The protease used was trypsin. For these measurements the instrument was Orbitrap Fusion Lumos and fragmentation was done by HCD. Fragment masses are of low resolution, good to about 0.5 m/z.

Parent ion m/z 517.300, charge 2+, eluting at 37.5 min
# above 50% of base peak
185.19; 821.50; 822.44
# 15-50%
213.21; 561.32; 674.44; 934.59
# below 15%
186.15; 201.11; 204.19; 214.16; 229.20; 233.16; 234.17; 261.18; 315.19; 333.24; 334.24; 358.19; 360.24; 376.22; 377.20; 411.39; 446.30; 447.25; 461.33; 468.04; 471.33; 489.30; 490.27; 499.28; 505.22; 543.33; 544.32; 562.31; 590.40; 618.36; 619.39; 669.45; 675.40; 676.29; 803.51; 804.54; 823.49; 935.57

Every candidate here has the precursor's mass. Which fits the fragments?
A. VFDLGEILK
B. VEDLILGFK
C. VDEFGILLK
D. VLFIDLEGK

Choose D, VLFIDLEGK. In terms of matched b and y ions, the counts are 2 for A, 3 for B, 3 for C and 11 for D.

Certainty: near certain
Ions assigned: a2 = 185.19, y2 = 204.19, b2 = 213.21, y3-H2O = 315.19, y3 = 333.24, b3 = 360.24, y7^2+ = 411.39, y4 = 446.30, y4 M+1 = 447.25, y5 = 561.32, y5 M+1 = 562.31, y6 = 674.44, y6 M+1 = 675.40, y7-H2O = 803.51, y7 = 821.50, y7 M+1 = 822.44, y8 = 934.59, y8 M+1 = 935.57